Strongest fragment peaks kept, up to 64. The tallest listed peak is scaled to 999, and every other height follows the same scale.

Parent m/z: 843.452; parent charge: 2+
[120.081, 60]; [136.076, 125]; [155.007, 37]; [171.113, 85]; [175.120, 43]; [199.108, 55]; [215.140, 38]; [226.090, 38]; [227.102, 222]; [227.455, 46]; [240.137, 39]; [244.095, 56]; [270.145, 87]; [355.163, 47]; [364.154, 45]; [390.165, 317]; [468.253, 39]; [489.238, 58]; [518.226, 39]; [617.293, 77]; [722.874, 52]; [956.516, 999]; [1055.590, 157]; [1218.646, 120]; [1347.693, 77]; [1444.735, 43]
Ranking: unassigned

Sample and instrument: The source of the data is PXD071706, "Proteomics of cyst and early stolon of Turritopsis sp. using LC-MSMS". Cysts and early stolons lysed, reduced/alkylated, proteolytically digested and cleaned up; label-free LC-MS/MS on an Orbitrap instrument; data processed in Proteome Discoverer. Experimental condition: organism: Turritopsis sp; material: cyst; treatment: mechanical injury. The proteins had been digested by trypsin. Fragment spectra were generated by HCD and measured on LTQ Orbitrap.